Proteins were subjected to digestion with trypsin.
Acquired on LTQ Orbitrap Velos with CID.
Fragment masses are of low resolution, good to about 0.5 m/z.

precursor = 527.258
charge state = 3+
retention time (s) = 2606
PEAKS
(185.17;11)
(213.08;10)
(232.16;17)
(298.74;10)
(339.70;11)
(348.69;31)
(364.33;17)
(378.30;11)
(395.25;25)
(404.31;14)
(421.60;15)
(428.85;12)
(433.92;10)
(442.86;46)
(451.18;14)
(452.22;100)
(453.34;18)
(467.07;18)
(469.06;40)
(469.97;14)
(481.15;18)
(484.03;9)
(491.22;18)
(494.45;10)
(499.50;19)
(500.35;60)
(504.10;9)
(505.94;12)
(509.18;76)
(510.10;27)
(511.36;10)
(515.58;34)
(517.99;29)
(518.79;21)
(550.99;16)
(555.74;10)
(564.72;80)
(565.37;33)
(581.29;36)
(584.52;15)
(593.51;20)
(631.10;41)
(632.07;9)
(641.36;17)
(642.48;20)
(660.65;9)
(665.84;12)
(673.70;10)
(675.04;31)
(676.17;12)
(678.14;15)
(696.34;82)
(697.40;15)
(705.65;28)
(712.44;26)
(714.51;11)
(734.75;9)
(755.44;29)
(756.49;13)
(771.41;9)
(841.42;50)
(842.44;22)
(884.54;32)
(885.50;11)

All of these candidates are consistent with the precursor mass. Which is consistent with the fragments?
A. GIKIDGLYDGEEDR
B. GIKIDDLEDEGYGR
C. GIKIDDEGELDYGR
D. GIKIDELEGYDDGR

B (GIKIDDLEDEGYGR). b and y ions matched to peaks: 6 for A, 20 for B, 12 for C and 6 for D.

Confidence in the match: 99%
Identified fragments: 232.16 = y2 +GR; 395.25 = y3 +Y; 452.22 = y4 +G; 581.29 = y5 +E; 696.34 = y6 +D; 348.69 = y6++; 641.36 = y11++; 705.65 = y12++ +K; 642.48 = b6; 755.44 = b7 +L; 884.54 = b8 +E; 442.86 = b8++; 500.35 = b9++ +D; 564.72 = b10++ +E; 593.51 = b11++ +G; 675.04 = b12++ +Y; 433.92 = b8-H2O++; 378.30 = b7++ or y3-NH3; 453.34 = y4 isotope; 697.40 = y6 isotope; 756.49 = b7 isotope; 885.50 = b8 isotope